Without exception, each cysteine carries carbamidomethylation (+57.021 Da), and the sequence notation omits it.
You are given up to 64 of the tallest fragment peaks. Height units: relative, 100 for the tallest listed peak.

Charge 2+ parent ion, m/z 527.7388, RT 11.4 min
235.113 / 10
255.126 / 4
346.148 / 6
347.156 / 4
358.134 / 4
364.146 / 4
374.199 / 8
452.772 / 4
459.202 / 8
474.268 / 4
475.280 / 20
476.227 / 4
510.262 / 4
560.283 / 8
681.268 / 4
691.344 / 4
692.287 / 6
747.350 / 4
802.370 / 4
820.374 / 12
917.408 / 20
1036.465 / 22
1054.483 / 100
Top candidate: HPEMADQAR
Chance of being right: 99%
Alternative assignments: none close
Modifications: none | Elemental formula: C42H67N15O15S | Calculated mass: 1053.4662 Da | Intensity explained: 66% | Bond coverage: 5 of 8 | Observed mass: 1053.463 Da
Fragment matches: 235.113 [b2] | 346.148 [b3-H2O] | 459.202 [y8 2+] | 560.283 [y5] | 681.268 [b6] | 691.344 [y6] | 802.370 [y7-H2O] | 820.374 [y7] | 917.408 [y8] | 1054.483 [p]

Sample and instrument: For digestion, trypsin was used.